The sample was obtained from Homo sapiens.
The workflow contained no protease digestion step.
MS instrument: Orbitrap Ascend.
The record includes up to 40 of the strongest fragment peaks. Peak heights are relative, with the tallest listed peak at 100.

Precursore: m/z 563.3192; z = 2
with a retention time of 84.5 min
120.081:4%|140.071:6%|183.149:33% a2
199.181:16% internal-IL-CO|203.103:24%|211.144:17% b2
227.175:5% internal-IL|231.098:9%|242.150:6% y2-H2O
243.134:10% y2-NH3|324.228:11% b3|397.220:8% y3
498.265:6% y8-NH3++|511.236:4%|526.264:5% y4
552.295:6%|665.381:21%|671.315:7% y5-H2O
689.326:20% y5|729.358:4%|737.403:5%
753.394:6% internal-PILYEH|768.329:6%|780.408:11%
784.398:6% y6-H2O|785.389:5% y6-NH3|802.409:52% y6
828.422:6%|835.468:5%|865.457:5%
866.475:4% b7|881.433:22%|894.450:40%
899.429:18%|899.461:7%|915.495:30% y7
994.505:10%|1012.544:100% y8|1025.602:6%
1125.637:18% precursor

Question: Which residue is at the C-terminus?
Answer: L/I = leucine or isoleucine.

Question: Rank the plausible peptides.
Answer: IPILYEHQL, 99%
Probably mixed in: TENDIRVMF, charge 2, m/z 562.77; its peaks: 231.098 = b2 | 552.295 = y4 | 665.381 = y5 | 780.408 = y6 | 828.422 = b7 | 894.450 = y7